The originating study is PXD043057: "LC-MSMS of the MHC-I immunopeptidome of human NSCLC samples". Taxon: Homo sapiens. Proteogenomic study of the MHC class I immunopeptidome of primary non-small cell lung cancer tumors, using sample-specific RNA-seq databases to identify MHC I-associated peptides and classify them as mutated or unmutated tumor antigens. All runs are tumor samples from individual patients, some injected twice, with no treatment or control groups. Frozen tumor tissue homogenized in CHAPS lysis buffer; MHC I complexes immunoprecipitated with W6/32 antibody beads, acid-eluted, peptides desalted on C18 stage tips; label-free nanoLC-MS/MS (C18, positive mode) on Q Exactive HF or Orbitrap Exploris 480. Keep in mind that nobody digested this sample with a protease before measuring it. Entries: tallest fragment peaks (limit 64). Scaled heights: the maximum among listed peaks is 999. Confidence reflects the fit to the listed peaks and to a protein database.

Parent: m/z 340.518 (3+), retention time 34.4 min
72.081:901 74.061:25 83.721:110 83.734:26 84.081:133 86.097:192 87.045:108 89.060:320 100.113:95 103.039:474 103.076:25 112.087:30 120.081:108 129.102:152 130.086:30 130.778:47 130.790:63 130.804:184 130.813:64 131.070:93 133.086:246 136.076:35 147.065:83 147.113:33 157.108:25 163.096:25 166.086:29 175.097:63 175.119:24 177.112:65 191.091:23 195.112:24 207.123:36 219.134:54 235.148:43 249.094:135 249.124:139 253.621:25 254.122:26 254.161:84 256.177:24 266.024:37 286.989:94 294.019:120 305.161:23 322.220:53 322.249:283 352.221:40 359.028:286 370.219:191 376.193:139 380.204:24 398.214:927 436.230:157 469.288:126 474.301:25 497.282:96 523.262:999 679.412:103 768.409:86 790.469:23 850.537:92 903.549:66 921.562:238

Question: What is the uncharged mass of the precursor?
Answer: The m/z less the proton mass (1.00728), all multiplied by 3, is 1018.532 Da.

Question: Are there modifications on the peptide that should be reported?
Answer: No modifications to list.

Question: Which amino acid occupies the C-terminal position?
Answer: The residue is phenylalanine (F).

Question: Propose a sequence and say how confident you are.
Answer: RPSGVSNRF
Confidence: very strong, 99%

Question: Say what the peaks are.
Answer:
- 72.08: imm(V)
- 112.09: imm(R-NH3)
- 120.08: imm(F)
- 166.09: y1
- 253.62: y4-NH3++
- 254.16: b2
- 305.16: y2-NH3
- 370.22: a4
- 380.20: b4-H2O
- 398.21: b4
- 436.23: y3
- 469.29: a5
- 497.28: b5
- 523.26: y4